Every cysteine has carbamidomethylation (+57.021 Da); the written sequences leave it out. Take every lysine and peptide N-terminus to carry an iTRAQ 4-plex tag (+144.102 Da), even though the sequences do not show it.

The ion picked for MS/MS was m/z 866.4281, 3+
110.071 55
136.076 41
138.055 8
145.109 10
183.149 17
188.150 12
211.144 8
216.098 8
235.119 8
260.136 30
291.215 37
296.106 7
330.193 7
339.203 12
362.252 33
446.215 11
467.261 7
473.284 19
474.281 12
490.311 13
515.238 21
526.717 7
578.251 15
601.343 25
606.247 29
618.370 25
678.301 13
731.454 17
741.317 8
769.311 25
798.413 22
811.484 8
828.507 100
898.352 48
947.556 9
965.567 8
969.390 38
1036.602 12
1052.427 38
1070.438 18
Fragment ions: 291.215 is y1 +K, 362.252 is y2 +A, 490.311 is y3 +Q, 618.370 is y4 +Q, 731.454 is y5 +I, 828.507 is y6 +P, 965.567 is y7 +H, 1036.602 is y8 +A, 260.136 is b1 +D, 446.215 is b2 +W, 606.247 is b3 +C, 769.311 is b4 +Y, 898.352 is b5 +E, 969.390 is b6 +A, 1070.438 is b7 +T, 473.284 is y3-NH3, 601.343 is y4-NH3, 811.484 is y6-NH3, 1052.427 is b7-H2O, 578.251 is a3, 741.317 is a4, 183.149 is internal PI-CO, 211.144 is internal PI, 216.098 is internal SQ, 235.119 is internal HP, 339.203 is internal PIQ, 467.261 is internal PIQQ, 110.071 is H immonium, 136.076 is Y immonium, 145.109 is cleaved tag
Possible identities:
#1 DWCYEATYSQLAHPIQQAK [almost certain]
Mods: only the fixed ones; Molecular formula: C111[13C]6H173N29[15N]2O34S; Calculated mass: 2596.2624 Da; Intensity explained: 86%; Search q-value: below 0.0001; Protein: Mitochondrial import inner membrane translocase subunit TIM44 (Timm44, O35857); Protein positions: 341-359; Measured neutral mass: 2596.262 Da

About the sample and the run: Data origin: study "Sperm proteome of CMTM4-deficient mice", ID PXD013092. Taxon: Mus musculus. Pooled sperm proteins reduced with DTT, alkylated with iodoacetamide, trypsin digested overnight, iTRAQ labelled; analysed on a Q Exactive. The sample: material: sperm; itraq mix: Cmtm4 knockout and wild type. Protein digestion was performed with trypsin. Instrument: Q Exactive.